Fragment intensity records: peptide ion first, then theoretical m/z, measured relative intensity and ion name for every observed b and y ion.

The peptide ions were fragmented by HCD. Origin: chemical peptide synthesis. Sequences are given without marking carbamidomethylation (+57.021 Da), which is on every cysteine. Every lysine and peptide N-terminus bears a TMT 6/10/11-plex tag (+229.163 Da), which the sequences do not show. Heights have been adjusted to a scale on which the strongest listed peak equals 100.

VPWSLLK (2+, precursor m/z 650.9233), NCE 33
329.239;100.0% (b1)
376.276;14.0% (y1)
426.291;1.0% (b2)
486.808;8.0% (y6++)
489.360;9.0% (y2)
602.444;6.0% (y3)
612.371;2.0% (b3)
689.476;11.0% (y4)
699.403;2.0% (b4)
812.487;2.0% (b5)
875.555;3.0% (y5)
925.571;2.0% (b6)
972.608;47.0% (y6)

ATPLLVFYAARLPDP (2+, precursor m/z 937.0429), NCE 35
301.207;32.0% (b1)
328.150;6.0% (y3)
402.255;40.0% (b2)
612.392;13.0% (b4)
716.929;19.0% (b11++)
725.476;14.0% (b5)
739.410;3.0% (y7)
824.544;14.0% (b6)
879.511;100.0% (b14++)
902.473;4.0% (y8)
971.613;6.0% (b7)
1049.542;7.0% (y9)
1148.610;6.0% (y10)
1261.694;4.0% (y11)
1471.831;16.0% (y13)

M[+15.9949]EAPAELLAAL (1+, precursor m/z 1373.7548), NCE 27
377.206;9.0% (b1)
506.248;25.0% (b2)
577.285;82.0% (b3)
674.338;3.0% (b4)
745.375;18.0% (b5)
797.477;27.0% (y8)
868.514;6.0% (y9)
874.418;49.0% (b6)
987.502;65.0% (b7)
997.556;1.0% (y10)
1100.586;95.0% (b8)
1171.623;100.0% (b9)
1242.660;93.0% (b10)